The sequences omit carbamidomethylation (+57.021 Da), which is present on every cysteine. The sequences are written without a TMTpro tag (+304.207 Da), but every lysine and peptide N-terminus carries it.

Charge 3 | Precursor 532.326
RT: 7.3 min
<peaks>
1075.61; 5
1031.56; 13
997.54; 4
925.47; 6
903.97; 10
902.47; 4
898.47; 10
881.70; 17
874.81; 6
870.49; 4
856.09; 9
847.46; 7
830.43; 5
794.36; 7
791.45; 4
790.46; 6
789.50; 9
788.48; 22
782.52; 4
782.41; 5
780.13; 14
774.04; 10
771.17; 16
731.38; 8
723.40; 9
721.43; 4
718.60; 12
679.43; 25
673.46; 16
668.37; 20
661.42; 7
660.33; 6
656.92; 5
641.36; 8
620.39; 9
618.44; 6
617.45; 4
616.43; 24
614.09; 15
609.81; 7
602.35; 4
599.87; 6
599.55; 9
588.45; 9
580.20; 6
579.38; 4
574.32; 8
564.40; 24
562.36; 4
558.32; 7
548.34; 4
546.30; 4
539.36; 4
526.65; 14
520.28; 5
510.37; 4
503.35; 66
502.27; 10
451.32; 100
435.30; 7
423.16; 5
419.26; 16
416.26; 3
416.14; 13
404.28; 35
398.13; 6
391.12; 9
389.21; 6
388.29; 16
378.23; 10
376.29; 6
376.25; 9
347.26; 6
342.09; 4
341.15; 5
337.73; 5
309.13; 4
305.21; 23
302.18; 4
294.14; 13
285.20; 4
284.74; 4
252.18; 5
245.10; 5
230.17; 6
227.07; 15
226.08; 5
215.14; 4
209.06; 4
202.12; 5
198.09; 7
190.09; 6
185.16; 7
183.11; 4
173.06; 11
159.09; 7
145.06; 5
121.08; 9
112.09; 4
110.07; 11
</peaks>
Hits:
1) VVLGDQDLK, confident, 99%
Modified residues: only the fixed ones
Calculated mass: 1593.9587 Da
Matched intensity: 40%
Bond coverage: 8 of 8
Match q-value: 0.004
From protein: Factor VII-activating protease (HABP2, Q14520)
Precursor neutral mass: 1593.956 Da
Residues the ladder does not order: none
Fragment ions: 451.32 (y1), 564.40 (y2), 679.43 (y3), 404.28 (b1), 503.35 (b2), 616.43 (b3), 673.46 (b4), 788.48 (b5), 1031.56 (b7), 661.42 (y3-H2O), 790.46 (y4-NH3), 376.29 (a1), 588.45 (a3), 526.65 (precursor-NH3+++), 416.14 (int. GDQD), 305.21 (intact tag)

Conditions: Organism: Homo sapiens. Conditions of this sample: run type: fraction series; material: spinal cord tissue; extract: high-pH reversed-phase peptide fraction; fraction: 87. Peptides were generated by digestion with trypsin. Instrument and fragmentation method: Orbitrap Astral, HCD.